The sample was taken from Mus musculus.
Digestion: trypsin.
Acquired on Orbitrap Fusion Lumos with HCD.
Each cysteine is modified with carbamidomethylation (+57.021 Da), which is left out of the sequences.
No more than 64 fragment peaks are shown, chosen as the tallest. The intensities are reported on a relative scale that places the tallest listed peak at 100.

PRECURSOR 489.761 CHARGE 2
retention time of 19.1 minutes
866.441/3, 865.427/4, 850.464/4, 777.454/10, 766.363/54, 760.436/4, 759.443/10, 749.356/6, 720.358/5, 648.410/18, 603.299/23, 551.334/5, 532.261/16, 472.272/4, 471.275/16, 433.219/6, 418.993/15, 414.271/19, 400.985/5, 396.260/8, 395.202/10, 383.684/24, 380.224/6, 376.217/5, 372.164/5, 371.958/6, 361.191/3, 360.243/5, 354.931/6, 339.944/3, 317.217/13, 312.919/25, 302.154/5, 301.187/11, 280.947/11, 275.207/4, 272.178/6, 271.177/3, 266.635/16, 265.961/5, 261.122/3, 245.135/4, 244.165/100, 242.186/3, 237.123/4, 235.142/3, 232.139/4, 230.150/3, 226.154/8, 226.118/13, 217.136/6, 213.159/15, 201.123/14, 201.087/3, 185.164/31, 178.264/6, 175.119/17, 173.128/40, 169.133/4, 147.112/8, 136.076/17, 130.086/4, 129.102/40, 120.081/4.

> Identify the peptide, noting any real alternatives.
LVYAHYGR (99%)

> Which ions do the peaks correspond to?
- 136.076: imm Y
- 175.119: y1
- 185.164: a2
- 213.159: b2
- 232.139: y2
- 266.635: y4(2+)
- 302.154: y5(2+)
- 372.164: int(YAH)
- 383.684: y6(2+)
- 395.202: y3
- 433.219: y7(2+)
- 532.261: y4
- 603.299: y5
- 766.363: y6
- 865.427: y7

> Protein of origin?
Transferrin receptor protein 2 (Tfr2, Q9JKX3), residues 240 to 247.

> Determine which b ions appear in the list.
b2.